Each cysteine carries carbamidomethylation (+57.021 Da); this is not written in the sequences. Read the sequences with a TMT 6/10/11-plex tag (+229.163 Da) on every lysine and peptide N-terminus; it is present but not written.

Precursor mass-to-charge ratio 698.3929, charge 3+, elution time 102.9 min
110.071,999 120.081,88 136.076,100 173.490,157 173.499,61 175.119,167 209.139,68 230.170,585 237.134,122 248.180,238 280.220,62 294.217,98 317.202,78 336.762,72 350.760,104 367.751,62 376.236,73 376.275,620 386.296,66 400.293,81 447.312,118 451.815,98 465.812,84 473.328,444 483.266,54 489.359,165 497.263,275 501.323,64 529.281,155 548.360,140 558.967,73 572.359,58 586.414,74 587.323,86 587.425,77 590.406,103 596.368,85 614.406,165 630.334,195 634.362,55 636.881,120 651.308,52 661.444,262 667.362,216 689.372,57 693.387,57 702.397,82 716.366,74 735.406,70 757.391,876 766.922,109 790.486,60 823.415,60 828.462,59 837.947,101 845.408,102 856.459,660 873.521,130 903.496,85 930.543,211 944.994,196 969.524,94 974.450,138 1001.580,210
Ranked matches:
1. SPDLDVHVAGPDATLK (very high)
PTMs: only the fixed ones
Error: -0.1 ppm
Backbone bonds with an ion: 12 of 15
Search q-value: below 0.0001
Residues whose order the peaks leave open: P2-D3, L4-D5, P11-D12
Fragment ions: y1 at 376.275; y2 at 489.359; y3 at 590.406; y4 at 661.444; y6 at 873.521; y7 at 930.543; y8 at 1001.580; b1 at 317.202; b3 at 529.281; b5 at 757.391; b6 at 856.459; b7++ at 497.263; a6 at 828.462; internal VH-CO at 209.139; internal VH at 237.134; imm H at 110.071; cleaved tag at 230.170

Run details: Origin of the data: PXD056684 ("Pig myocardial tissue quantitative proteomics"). The biological material was derived from Sus scrofa domesticus. Recorded for this sample: strain: Large White; material: myocardial tissue. For digestion, trypsin was used. Fragment spectra were generated by HCD and measured on Orbitrap Fusion.